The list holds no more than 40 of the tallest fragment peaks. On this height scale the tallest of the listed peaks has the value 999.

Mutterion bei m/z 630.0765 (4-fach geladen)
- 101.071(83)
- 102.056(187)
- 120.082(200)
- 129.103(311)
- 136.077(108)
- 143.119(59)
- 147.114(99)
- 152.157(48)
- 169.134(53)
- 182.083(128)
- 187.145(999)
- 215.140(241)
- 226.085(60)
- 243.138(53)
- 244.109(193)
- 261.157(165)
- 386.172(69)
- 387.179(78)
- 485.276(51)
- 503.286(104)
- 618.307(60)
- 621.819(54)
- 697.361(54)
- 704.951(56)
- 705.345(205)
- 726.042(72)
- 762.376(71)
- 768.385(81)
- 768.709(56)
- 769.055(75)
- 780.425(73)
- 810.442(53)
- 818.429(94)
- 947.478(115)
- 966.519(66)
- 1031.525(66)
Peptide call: TLENEEEIKNLEKELSDLENK
Reliability: 0.90
Mods: none
Calculated mass: 2516.2494 Da
Precursor mass error: +10.9 ppm
Explained intensity: 63%
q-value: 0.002
Protein: Respiratory supercomplex factor 1, mitochondrial (RCF1, Q03713)
Taxon: Saccharomyces cerevisiae
Order taken from the database: T1-L2, E3-I8, K9-K13, L18-E19
Identified fragments: a2 (187.145), y1-H2O (129.103), b2 (215.140), y6 (705.345), immonium E (102.056), y2 (261.157), y8 (947.478), y4 (503.286), y1 (147.114), y7 (818.429), y19+++ (768.385), y13++ (780.425), y5 (618.307), y4-H2O++ (243.138), y4-H2O (485.276)

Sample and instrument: Species sampled: Saccharomyces cerevisiae. The study screens AMPylated (and phosphorylated) proteins in yeast mitochondria from wild-type cells and cells lacking the SelO-family AMPylase Fmp40. Percoll-purified mitochondria from both strains were analysed label-free, alongside Trx3-myc pull-downs from both backgrounds. A role for Atp16 serine 29 modification in ATP synthase coupling was then tested with point mutants. The sample: material: mitochondria; genotype: fmp40 deletion; method: Orbitrap Exploris 480, DDA positive mode. The protease here was trypsin. Fragmentation by HCD.